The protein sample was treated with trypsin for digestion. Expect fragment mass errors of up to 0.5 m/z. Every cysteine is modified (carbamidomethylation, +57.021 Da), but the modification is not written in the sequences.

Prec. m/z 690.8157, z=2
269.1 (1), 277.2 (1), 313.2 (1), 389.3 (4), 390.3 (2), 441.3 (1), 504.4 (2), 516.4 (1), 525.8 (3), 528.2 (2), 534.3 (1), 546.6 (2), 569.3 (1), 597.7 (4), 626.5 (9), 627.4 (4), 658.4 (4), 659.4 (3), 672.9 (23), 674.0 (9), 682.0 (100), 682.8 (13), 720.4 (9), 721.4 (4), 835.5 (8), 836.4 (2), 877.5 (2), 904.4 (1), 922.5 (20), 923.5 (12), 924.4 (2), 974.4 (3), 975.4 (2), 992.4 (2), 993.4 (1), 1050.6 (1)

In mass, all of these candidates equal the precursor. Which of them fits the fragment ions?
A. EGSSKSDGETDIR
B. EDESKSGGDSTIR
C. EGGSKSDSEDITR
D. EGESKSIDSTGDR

Option C. Match counts for b and y ions: 4 for A, 5 for B, 13 for C and 3 for D.

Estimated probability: 0.99
Peak labels: 313.2 [b4-H2O], 389.3 [y3], 390.3 [y3 isotope], 441.3 [b5-H2O], 504.4 [y4], 525.8 [y9++], 597.7 [y11++], 626.5 [y12++], 682.0 [p-H2O++], 720.4 [y6], 721.4 [y6 isotope], 835.5 [y7], 836.4 [y7 isotope], 877.5 [b9], 904.4 [y8-H2O], 922.5 [y8], 923.5 [y8 isotope], 974.4 [b10-H2O], 992.4 [b10], 993.4 [b10 isotope]